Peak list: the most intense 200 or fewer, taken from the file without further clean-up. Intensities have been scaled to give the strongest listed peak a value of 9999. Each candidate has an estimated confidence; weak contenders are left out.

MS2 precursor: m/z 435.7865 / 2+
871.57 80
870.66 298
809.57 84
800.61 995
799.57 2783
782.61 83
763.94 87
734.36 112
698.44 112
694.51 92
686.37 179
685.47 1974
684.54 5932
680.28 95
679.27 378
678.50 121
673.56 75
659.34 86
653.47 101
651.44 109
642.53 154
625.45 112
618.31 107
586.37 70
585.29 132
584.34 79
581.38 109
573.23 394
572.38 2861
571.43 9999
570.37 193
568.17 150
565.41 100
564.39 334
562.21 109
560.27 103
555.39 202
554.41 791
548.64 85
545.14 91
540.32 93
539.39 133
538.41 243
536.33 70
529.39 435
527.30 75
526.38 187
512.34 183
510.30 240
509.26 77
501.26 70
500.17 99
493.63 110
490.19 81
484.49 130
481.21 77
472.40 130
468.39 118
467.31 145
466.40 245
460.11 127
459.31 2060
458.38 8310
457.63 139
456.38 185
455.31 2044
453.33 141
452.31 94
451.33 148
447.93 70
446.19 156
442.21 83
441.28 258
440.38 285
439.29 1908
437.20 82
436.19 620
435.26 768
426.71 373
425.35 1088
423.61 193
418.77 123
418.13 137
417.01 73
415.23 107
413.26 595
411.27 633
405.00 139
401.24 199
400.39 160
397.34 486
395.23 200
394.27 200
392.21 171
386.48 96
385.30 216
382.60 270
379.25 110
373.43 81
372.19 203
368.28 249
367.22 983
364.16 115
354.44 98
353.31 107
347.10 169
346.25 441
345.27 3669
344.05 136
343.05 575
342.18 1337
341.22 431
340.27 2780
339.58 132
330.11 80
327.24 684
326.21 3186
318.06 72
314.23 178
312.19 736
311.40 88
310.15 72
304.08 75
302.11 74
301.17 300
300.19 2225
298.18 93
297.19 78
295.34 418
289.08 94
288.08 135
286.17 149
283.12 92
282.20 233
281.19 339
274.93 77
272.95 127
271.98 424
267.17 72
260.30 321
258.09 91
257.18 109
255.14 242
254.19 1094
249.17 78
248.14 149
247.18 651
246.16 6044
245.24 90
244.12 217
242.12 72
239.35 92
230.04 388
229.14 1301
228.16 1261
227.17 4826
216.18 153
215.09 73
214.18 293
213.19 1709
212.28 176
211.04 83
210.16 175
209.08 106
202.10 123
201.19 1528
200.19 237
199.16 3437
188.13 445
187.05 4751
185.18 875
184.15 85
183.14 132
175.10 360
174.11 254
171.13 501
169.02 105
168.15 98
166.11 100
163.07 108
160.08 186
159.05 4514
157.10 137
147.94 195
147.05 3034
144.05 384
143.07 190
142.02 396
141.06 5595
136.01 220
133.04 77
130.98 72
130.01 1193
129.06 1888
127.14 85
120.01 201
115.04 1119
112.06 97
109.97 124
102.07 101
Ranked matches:
1) ADIILVVK, 99%
Precursor error: -0.2 ppm; Explained intensity: 49%; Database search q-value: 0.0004; Species: Ruminiclostridium cellulolyticum; Observed mass: 869.558 Da; Order taken from the database: none
Labelled peaks:
129.06 y1-H2O
147.05 y1
159.05 a2
187.05 b2
229.14 y2-NH3
246.16 y2
300.19 b3
345.27 y3
385.30 a4
413.26 b4
458.38 y4
459.31 y4+i
554.41 y5-NH3
555.39 y5-NH3+i
571.43 y5
572.38 y5+i
684.54 y6
685.47 y6+i
799.57 y7
800.61 y7+i

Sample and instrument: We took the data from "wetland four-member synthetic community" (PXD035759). Cleavage enzyme: trypsin. Spectra were recorded on LTQ Orbitrap Elite using HCD fragmentation. MS2 resolution: low (0.5 m/z tolerance).